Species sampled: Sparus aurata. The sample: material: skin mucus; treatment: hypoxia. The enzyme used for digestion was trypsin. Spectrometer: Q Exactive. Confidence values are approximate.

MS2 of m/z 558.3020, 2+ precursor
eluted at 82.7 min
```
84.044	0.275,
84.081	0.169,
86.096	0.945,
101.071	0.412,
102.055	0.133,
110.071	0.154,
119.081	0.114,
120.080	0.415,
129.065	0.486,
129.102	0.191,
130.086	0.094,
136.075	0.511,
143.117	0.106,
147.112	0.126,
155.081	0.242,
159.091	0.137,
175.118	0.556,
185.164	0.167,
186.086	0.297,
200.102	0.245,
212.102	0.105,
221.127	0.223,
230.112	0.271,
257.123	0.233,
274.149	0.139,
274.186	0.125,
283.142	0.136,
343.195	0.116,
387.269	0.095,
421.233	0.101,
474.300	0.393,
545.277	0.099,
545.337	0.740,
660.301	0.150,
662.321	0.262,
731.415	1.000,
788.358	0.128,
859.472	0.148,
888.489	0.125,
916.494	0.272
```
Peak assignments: y1 +R at 175.118, y2 +V at 274.186, y3 +L at 387.269, y4 +S at 474.300, y5 +A at 545.337, y6 +W at 731.415, y7 +Q at 859.472, y8 +G at 916.494, b2 +AG at 129.065, b3 +A at 200.102, b4 +G at 257.123, y7-H2O++ at 421.233, a2 at 101.071, internal GQ at 186.086, imm(Q-NH3) at 84.044, imm(L/I) at 86.096, imm(W) at 159.091
Suggested sequence: AGAGQWASLVR, 99%
Modified residues: none | Calculated mass: 1114.5883 Da | Mass error: +1.0 ppm | Taxon: Sparus aurata